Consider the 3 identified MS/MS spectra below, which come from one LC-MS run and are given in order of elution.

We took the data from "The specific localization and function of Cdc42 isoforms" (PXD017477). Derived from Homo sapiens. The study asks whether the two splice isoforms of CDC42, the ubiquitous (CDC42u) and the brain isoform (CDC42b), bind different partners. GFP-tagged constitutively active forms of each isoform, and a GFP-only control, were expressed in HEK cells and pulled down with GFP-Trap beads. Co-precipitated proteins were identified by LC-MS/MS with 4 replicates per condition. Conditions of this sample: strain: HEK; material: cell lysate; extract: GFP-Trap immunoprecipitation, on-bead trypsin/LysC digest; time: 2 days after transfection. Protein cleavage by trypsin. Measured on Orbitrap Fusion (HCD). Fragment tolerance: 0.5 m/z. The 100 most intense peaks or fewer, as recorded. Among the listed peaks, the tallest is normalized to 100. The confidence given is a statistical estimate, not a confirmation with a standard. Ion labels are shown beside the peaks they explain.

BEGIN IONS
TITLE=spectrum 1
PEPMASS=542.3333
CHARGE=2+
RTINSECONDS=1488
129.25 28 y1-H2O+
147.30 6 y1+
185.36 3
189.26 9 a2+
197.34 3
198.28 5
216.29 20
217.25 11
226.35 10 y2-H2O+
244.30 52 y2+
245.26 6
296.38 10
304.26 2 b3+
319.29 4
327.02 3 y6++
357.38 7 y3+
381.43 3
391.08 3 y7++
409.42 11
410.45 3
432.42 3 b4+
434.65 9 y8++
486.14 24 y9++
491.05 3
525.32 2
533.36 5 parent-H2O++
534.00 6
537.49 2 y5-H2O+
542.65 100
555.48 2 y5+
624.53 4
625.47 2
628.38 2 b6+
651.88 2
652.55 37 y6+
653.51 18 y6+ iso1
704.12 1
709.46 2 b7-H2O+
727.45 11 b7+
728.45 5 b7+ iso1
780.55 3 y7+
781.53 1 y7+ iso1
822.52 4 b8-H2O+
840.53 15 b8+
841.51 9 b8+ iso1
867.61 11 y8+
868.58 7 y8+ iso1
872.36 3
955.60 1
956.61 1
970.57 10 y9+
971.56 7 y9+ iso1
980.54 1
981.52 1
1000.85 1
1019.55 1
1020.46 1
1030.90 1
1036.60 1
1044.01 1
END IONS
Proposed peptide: ICSKPVVLPK
Estimated confidence: 0.90

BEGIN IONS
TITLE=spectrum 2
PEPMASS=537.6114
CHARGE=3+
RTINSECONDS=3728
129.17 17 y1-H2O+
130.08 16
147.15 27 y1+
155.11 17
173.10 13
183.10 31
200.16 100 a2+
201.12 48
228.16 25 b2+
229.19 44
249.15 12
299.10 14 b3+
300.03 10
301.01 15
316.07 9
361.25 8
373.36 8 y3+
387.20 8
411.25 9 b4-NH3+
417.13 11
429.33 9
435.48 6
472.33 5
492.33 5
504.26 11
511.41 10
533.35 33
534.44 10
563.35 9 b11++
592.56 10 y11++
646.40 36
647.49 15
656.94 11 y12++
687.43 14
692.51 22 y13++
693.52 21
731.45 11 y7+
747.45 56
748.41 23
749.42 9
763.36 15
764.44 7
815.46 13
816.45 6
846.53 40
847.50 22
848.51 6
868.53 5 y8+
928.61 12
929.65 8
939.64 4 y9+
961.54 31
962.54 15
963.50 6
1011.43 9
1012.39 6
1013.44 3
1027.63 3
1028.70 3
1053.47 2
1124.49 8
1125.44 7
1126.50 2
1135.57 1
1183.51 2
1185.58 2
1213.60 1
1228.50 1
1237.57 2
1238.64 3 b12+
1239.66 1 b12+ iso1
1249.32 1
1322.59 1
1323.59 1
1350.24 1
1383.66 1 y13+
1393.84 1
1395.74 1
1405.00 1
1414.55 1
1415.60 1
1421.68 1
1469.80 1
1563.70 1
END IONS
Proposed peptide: NLAEDEAHACAILIK
Estimated confidence: 0.90

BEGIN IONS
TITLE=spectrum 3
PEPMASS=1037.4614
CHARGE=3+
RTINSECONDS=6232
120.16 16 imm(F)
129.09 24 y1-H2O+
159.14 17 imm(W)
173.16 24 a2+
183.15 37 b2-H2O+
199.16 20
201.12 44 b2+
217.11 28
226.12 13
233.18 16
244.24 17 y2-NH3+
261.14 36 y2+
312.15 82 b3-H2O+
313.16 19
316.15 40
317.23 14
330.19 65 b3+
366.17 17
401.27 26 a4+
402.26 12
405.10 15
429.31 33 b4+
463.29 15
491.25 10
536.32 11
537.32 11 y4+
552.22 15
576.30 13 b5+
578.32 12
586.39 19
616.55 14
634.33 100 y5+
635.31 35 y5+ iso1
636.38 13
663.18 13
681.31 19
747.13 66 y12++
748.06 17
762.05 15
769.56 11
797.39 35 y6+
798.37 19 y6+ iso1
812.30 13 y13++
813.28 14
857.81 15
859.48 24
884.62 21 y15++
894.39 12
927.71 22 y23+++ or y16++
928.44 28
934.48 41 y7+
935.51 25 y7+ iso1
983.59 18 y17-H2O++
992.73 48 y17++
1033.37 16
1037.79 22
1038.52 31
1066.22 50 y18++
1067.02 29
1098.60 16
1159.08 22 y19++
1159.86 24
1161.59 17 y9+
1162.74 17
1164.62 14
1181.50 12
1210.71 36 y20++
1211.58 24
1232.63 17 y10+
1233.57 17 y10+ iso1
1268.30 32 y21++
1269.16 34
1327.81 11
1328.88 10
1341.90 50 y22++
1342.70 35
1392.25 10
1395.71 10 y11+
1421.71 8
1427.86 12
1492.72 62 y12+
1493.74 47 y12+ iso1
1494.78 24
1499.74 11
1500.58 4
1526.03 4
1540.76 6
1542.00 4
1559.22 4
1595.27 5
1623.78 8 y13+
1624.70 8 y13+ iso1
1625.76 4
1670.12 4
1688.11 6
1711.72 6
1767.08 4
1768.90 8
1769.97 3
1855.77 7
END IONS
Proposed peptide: ISEVFDCWFESGSMPYAQVHYPFENK
Estimated confidence: 0.90